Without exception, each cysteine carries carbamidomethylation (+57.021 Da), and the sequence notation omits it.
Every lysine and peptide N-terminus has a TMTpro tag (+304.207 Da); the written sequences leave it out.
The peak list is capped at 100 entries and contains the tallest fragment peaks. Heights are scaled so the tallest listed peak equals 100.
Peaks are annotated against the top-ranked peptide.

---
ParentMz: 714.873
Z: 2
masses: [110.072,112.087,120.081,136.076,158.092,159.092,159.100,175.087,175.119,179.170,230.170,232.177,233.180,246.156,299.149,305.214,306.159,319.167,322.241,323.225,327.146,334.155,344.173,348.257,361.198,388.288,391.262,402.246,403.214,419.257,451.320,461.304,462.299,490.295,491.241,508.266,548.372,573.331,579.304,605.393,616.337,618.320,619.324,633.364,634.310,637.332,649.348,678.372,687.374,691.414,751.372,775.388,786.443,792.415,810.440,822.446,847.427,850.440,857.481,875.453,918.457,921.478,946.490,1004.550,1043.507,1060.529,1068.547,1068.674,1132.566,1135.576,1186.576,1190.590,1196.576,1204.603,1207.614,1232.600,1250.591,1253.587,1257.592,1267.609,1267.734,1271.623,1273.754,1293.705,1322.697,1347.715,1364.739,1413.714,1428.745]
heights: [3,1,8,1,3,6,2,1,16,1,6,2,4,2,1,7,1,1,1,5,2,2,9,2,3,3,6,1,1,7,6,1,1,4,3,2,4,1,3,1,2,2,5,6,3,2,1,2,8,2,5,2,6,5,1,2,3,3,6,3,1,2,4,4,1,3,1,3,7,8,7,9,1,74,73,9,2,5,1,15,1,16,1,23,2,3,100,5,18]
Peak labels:
| m/z | ion |
|---|---|
| 175.119 | y1 +R |
| 361.198 | y2 +W |
| 508.266 | y3 +F |
| 579.304 | y4 +A |
| 678.372 | y5 +V |
| 792.415 | y6 +N |
| 419.257 | b1 +N |
| 490.295 | b2 +A |
| 637.332 | b3 +M[Oxidation] |
| 751.372 | b4 +N |
| 850.440 | b5 +V |
| 921.478 | b6 +A |
| 1068.547 | b7 +F |
| 158.092 | y1-NH3 |
| 344.173 | y2-NH3 |
| 491.241 | y3-NH3 |
| 775.388 | y6-NH3 |
| 875.453 | y7-CH4SO |
| 946.490 | y8-CH4SO |
| 573.331 | b3-CH4SO |
| 619.324 | b3-H2O |
| 687.374 | b4-CH4SO |
| 786.443 | b5-CH4SO |
| 857.481 | b6-CH4SO |
| 1004.550 | b7-CH4SO |
| 391.262 | a1 |
| 462.299 | a2 |
| 822.446 | a5 |
| 1428.745 | p |
| 112.087 | imm R-NH3 |
| 120.081 | imm F |
| 159.092 | imm W |
| 305.214 | whole tag |
Sequence: NAM[Oxidation]NVAFWR
Match probability: 0.99
Mods: oxidation on M3 | Monoisotopic mass: 1427.7304 Da | Backbone bonds with an ion: 8 of 8 | Taxon: Python bivittatus | Observed mass: 1427.731 Da

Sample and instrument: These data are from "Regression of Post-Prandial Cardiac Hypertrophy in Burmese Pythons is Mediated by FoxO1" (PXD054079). Taxon: Python bivittatus. The sample: material: heart ventricle tissue; mixed: pooled feeding timepoints (TMT multiplex). Digested with trypsin. Instrument of acquisition: Q Exactive HF-X. Where isotope peaks gave a fragment's charge, it was converted to its singly charged m/z.